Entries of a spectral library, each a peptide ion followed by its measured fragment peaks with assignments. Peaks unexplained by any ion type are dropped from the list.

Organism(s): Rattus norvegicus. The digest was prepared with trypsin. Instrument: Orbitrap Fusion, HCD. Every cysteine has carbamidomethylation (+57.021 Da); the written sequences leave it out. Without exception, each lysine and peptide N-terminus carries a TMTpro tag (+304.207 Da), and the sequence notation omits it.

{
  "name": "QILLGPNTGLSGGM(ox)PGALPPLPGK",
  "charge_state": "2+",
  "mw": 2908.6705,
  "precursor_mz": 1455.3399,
  "MZ": [155.081, 167.118, 195.113, 212.103, 226.118, 305.214, 308.196, 313.150, 339.202, 405.250, 405.277, 433.273, 451.319, 462.270, 508.341, 518.362, 546.357, 587.384, 605.394, 631.446, 659.441, 718.477, 744.531, 772.524, 815.531, 829.546, 912.583, 1040.642, 1141.691, 1250.777, 1311.793],
  "rel": [3, 2, 2, 2, 4, 8, 4, 1, 2, 2, 7, 46, 20, 1, 8, 8, 33, 2, 100, 4, 31, 8, 3, 16, 9, 9, 50, 1, 1, 1, 1],
  "ion": ["GP internal", "PP-CO internal", "PP internal", "PN internal", "PGA internal", "tag ion", "LPP internal", "PNT internal", "PGAL internal", "PPLP internal", "a1", "b1", "y1", "PPLPG internal", "y2", "a2", "b2", "y3-H2O", "y3", "a3", "b3", "y4", "a4", "b4", "y5", "b5", "y6", "b7", "b8", "y10", "b10"]
}
Reliability: 0.99